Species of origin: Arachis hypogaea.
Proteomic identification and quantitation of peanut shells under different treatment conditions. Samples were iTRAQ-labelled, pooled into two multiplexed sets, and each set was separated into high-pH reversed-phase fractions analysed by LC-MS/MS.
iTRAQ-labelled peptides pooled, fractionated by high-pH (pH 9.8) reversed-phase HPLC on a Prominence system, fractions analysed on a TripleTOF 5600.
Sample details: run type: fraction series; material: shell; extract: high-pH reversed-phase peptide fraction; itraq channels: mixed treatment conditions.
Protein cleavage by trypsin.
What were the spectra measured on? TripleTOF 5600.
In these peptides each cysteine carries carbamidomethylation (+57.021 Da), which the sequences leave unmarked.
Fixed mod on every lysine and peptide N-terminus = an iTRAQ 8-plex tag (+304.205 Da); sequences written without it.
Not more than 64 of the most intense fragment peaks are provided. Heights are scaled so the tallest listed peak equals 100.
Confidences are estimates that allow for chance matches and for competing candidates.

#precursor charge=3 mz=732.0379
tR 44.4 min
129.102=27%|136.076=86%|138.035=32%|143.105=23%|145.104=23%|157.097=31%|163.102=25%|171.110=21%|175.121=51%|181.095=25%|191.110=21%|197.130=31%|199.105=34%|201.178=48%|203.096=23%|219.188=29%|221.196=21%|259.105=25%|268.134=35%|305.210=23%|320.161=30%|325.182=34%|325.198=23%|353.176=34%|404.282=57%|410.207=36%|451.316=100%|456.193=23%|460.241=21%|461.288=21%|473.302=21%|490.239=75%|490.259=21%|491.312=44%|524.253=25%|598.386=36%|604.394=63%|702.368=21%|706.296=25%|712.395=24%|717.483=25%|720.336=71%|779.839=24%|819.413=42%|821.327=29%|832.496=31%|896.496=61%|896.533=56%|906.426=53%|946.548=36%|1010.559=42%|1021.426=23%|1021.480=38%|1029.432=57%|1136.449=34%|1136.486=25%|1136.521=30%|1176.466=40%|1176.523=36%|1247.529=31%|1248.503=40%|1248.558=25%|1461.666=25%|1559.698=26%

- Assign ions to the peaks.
  y(1) 175.121 | y(4) 460.241 | y(6) 720.336 | y(7) 819.413 | y(7)²⁺ 410.207 | y(8) 906.426 | y(11) 1248.558 | b(1) 404.282 | b(2) 491.312 | b(3) 604.394 | b(4) 717.483 | b(5) 832.496 | b(6) 946.548 | b(2)-H2O 473.302 | cleaved tag 305.210

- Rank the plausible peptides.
  VSIIDNLDNSVMEAVDR
Probability: 99%

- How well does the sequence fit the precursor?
  The deviation from the calculated m/z of 732.0491 is -15.3 ppm.

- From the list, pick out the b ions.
  b1, b2, b3, b4, b5 and b6.

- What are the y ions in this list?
  y1, y4, y6, y7, y8 and y11.